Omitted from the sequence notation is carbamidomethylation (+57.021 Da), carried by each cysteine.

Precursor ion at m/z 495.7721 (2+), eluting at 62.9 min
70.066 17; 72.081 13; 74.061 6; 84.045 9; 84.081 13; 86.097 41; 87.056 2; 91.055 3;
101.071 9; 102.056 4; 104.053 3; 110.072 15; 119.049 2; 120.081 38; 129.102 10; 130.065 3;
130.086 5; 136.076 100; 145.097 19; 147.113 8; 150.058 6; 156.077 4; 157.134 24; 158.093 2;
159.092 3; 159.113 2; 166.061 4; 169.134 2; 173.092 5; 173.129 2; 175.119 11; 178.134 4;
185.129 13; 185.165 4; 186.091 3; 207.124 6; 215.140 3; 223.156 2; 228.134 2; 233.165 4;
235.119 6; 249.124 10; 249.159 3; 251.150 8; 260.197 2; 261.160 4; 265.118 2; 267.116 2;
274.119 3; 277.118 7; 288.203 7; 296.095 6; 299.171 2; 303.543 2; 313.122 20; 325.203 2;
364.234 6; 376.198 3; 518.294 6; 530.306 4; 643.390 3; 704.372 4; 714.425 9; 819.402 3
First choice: FEAINLQR (0.55); another sequence or form (0.45)
Marked peaks:
86.097 L/I immonium
120.081 F immonium
175.119 y1
249.124 a2
84.045 E-18 immonium
714.425 y6
101.071 Q immonium
277.118 b2
530.306 y4
102.056 E immonium
643.390 y5
158.093 y1-17
87.056 N immonium
299.171 int(AIN)

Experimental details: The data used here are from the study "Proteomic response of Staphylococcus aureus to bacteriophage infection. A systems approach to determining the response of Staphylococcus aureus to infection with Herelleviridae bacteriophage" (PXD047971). The sample was sourced from Staphylococcus aureus. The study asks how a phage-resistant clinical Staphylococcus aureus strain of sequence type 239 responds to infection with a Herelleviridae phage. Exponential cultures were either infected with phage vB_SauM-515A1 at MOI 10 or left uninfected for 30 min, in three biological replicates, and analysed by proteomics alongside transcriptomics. Recorded for this sample: strain: SA191REV (sequence type 239); material: cells; medium: LB. Digested with trypsin. Acquisition was done on Q Exactive HF.